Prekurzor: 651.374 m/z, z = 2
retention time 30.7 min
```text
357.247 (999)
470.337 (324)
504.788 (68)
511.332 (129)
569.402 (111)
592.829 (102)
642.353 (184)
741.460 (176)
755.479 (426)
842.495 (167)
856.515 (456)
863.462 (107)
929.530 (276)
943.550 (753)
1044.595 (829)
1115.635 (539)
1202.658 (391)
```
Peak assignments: 357.247: y3+, 470.337: y4+, 569.402: y5+, 592.829: y12-H2O++, 642.353: p-H2O++, 755.479: y7+, 856.515: y8+, 943.550: y9+, 1044.595: y10+, 1115.635: y11+, 1202.658: y12+
Best candidate: VSATSTGEVLPIK [very high]
Chemical formula: C57H100N14O20; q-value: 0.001; From protein: Photosystem I reaction center subunit VI-1, chloroplastic (PSAH1, Q9SUI7); Protein positions: 118-130; Measured neutral mass: 1300.733 Da; Order taken from the database: G7-E8, P11-K13

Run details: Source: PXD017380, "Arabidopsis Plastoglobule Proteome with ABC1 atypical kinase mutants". The sample analysed here came from Arabidopsis thaliana. Recorded for this sample: strain: Col-0; time: 2.5 weeks growth; medium: soil, 16 hour photoperiod. Proteins were proteolysed with trypsin. Mass spectrometer: Q Exactive.